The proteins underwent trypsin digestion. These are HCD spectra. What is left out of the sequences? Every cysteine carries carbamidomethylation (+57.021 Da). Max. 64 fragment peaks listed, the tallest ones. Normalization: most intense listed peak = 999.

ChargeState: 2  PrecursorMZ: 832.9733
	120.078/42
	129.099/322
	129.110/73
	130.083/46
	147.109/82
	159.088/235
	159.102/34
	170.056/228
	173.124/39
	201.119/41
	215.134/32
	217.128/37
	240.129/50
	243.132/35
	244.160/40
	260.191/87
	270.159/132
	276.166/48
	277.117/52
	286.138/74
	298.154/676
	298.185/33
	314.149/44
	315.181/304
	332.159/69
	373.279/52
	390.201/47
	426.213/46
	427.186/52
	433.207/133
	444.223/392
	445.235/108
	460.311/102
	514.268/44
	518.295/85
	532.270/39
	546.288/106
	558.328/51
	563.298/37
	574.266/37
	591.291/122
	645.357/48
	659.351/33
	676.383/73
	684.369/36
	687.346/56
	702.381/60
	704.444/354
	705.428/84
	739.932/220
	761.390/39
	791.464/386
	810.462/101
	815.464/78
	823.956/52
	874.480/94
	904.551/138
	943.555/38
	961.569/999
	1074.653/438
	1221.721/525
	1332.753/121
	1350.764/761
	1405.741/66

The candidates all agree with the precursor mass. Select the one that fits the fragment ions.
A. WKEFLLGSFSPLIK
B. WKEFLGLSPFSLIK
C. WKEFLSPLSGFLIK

B (WKEFLGLSPFSLIK).

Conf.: 0.99
Marked peaks: 277.12 EF internal, 298.15 b2-NH3, 314.15 SPF-H2O internal, 315.18 b2, 332.16 SPF internal, 373.28 y3, 390.20 EFL internal, 426.21 b3-H2O, 444.22 b3, 460.31 y4, 518.30 KEFL internal, 558.33 PFSLI internal, 563.30 a4, 574.27 b4-NH3, 591.29 b4, 687.35 b5-NH3, 739.93 y13 2+, 761.39 b6, 791.46 y7, 874.48 b7, 904.55 y8, 943.56 y9-H2O, 961.57 y9, 1074.65 y10, 1221.72 y11, 1332.75 y12-H2O, 1350.76 y12, 1405.74 b12